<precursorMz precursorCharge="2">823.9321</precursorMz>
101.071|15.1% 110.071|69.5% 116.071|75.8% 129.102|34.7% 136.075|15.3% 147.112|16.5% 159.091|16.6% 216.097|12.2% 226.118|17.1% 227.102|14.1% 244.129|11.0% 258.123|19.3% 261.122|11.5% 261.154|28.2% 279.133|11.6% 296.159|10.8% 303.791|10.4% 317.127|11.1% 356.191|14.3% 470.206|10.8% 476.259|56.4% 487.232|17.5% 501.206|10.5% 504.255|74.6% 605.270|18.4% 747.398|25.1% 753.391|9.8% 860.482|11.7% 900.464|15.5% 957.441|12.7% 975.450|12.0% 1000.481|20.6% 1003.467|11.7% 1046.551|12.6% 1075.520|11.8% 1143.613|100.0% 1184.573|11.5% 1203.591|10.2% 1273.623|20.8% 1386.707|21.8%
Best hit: (-17.03)-QALAHPWISGGTALNK (fairly high, 90%)
Modifications: cyclisation to pyroglutamate on the N-terminus; Error: -4.9 ppm; Cleavages seen: 8 of 15; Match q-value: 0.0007; Source protein: Calcium/calmodulin-dependent protein kinase type 1D-like (LOC116298737, A0A6P8I3K7); Residues: 292-307; Order taken from the database: Q1-L3, A4-H5, S9-A13
Peaks accounted for: 1143.61: y11 | 504.26: b5 | 110.07: imm. H | 476.26: a5 | 129.10: y1-H2O | 261.15: y2 | 747.40: y8 | 1386.71: b14 | 1273.62: b13 | 487.23: b5-NH3 | 159.09: imm. W | 147.11: y1 | 900.46: b8 | 101.07: imm. Q | 1046.55: y10 | 216.10: GGT internal | 860.48: y9 | 279.13: b3-NH3 | 1184.57: b12-H2O | 244.13: y2-NH3 | 296.16: b3

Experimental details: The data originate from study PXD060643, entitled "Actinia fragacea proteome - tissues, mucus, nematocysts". Derived from Actinia fragacea. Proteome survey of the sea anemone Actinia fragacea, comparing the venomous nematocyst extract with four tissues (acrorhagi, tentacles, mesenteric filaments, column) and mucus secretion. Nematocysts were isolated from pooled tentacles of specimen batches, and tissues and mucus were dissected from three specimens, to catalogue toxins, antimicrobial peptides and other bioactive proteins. Sample conditions: material: nematocysts; extract: SDT buffer protein extract, trypsin digest. The peptides come from proteins digested with trypsin. Acquisition instrument: Q Exactive HF.